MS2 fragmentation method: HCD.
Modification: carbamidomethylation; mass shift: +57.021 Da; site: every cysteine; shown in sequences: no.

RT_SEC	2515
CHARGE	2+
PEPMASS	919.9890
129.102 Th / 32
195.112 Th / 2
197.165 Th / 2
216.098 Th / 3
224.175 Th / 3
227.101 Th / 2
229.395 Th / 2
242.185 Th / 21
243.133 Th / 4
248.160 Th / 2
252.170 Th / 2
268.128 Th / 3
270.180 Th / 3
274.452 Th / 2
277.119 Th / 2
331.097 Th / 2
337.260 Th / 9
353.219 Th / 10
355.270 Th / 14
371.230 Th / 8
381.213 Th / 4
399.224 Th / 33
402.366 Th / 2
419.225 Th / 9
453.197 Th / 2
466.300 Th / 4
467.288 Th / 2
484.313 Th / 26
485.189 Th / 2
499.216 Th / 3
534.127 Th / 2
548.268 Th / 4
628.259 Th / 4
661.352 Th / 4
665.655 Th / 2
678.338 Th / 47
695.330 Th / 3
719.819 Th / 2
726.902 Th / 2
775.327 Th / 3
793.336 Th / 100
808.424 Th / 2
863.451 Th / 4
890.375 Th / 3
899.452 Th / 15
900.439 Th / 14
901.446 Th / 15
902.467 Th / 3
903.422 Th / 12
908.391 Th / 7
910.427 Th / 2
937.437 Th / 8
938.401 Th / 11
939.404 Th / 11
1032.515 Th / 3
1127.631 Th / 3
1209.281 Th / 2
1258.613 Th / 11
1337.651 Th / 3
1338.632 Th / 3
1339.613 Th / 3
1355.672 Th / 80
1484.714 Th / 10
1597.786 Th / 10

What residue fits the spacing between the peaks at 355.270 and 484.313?
The gap equals 129.043 and corresponds to glutamate (E), which has a residue mass of 129.043.

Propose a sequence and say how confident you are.
- LKLEPPEEEIIEGNTK (0.99)

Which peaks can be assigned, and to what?
129.102 y1-H2O+; 195.112 int PP; 216.098 int NT; 224.175 b2-H2O+; 227.101 int EP; 242.185 b2+; 243.133 int LE; 248.160 y2+; 337.260 b3-H2O+; 353.219 int KLE-H2O; 355.270 b3+; 371.230 int KLE; 419.225 y4+; 453.197 int EPPE; 466.300 b4-H2O+; 467.288 b4-NH3+; 484.313 b4+; 485.189 int PEEE; 548.268 y5+; 661.352 y6+; 678.338 y12++; 863.451 y15++; 1032.515 y9+; 1258.613 y11+; 1337.651 y12-H2O+; 1338.632 y12-NH3+; 1355.672 y12+; 1484.714 y13+; 1597.786 y14+

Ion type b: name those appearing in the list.
b2, b3 and b4.